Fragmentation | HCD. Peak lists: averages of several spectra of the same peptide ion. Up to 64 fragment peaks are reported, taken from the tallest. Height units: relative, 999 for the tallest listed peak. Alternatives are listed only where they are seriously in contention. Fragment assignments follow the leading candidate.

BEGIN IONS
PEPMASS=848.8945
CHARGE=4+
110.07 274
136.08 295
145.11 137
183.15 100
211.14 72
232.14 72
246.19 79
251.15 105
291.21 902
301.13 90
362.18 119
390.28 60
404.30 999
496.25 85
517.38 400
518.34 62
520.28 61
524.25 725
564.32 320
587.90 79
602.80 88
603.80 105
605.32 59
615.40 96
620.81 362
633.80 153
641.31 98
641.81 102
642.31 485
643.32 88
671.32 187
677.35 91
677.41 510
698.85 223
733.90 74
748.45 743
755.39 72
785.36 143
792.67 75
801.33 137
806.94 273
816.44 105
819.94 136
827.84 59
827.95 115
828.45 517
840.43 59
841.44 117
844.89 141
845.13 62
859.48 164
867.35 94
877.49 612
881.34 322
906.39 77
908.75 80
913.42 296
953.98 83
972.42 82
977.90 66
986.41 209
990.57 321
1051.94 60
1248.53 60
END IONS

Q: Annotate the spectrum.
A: y1+ = 291.21, y2+ = 404.30, y3+ = 517.38, y4+ = 677.41, y5+ = 748.45, y6+ = 877.49, y7+ = 990.57, y8++ = 564.32, y12++ = 816.44, b1+ = 232.14, b3+ = 524.25, b4+ = 671.32, b5+ = 785.36, b6+ = 913.42, b11++ = 801.33, b12++ = 881.34, b14++ = 986.41, b15++ = 1051.94, y6-H2O+ = 859.48, b14-NH3++ = 977.90, a3+ = 496.25, a4+ = 643.32, PI-CO internal = 183.15, PI internal = 211.14, HL internal = 251.15, YH internal = 301.13, PIMYH internal = 642.31, PIMYHL internal = 755.39, H immonium = 110.07, Y immonium = 136.08, tag ion = 145.11

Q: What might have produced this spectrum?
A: (itraq4)-SYEFNQYNC(cam)HNC(cam)PIMYHLEAC(cam)ILK(itraq4)
Confidence: high, 99%
Not ruled out: -

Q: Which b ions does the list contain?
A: b1, b3, b4, b5, b6, b11, b12, b14 and b15.

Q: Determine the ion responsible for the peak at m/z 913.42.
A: The peak at m/z 913.42 belongs to b6+, i.e. the first 6 residues (SYEFNQ), charge 1+.